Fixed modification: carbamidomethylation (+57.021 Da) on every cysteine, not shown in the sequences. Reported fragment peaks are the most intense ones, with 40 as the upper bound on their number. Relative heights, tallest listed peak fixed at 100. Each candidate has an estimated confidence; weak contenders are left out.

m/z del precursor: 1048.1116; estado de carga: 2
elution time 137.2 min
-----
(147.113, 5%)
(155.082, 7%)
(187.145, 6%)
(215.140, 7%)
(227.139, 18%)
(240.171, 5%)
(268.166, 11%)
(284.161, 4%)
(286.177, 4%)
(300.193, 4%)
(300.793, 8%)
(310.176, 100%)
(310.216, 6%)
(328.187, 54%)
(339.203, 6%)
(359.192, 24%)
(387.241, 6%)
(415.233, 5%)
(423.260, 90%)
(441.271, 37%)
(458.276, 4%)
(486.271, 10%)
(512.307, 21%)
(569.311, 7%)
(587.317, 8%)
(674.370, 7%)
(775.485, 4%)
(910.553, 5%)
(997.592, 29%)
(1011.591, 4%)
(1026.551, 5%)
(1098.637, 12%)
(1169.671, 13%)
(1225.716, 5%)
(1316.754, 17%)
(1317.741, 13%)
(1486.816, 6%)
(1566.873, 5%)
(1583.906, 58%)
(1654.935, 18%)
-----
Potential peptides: {"(fo)-VVTIAPGLFATPLLTTLPDK": 0.90}
Molecular formula: C99H163N21O28
Monoisotopic mass: 2094.1976 Da
Backbone bonds with an ion: 10 of 19
Residues the ladder does not order: V1-V2, P6-L8, A10-T11, P12-L14, T15-L17, P18-D19
Interpreted peaks:
y(1): 147.113
internal PG: 155.082
internal TI-CO: 187.145
internal TI: 215.140
b(2): 227.139
internal PGL: 268.166
internal TIA: 286.177
a(3): 300.193
b(3)-H2O: 310.176
b(3): 328.187
internal IAPG: 339.203
y(3): 359.192
internal PGLF: 415.233
b(4)-H2O: 423.260
b(4): 441.271
internal PGLFA: 486.271
b(5): 512.307
internal PGLFAT: 587.317
y(6): 674.370
y(9): 997.592
y(11): 1169.671
y(12): 1316.754
y(15)-NH3: 1566.873
y(15): 1583.906
y(16): 1654.935

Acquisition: Derived from Rattus norvegicus. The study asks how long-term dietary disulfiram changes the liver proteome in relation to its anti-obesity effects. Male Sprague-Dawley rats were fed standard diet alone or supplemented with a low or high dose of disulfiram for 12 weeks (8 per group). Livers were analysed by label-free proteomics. Sample conditions: strain: Sprague-Dawley; material: liver; treatment: none (standard diet alone); dose: 0 mg/kg body weight; medium: standard diet; time: 12 weeks. Digest: trypsin. Fragmentation: HCD; instrument: Q Exactive.